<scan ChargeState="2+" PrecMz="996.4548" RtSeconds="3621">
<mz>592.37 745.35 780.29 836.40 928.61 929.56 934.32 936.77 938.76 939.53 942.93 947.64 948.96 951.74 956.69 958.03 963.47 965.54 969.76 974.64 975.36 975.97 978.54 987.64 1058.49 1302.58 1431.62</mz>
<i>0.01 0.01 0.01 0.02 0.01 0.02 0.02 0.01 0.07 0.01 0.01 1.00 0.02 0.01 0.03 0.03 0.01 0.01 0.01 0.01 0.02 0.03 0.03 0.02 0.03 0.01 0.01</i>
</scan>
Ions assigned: y6 at 745.35; y9 at 1058.49; b3-H3PO4 at 592.37; b5-H3PO4 at 836.40; b6-H3PO4 at 965.54; precursor-H3PO4++ at 947.64
Possible identities:
1) [TMTpro]-AFS[Phospho]EDEALAQQENR - 75%
2) other - 25%

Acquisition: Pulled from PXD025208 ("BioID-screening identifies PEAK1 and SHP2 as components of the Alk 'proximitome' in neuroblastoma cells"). Sampled organism(s): Homo sapiens. The sample: strain: neuroblastoma cell line expressing inducible ALK-BirA*; material: cells; extract: streptavidin pull-down of biotinylated proteins. Digestion: trypsin. For these measurements the instrument was Orbitrap Fusion Lumos and fragmentation was done by CID. The fragment scans are low resolution (about ±0.5 m/z).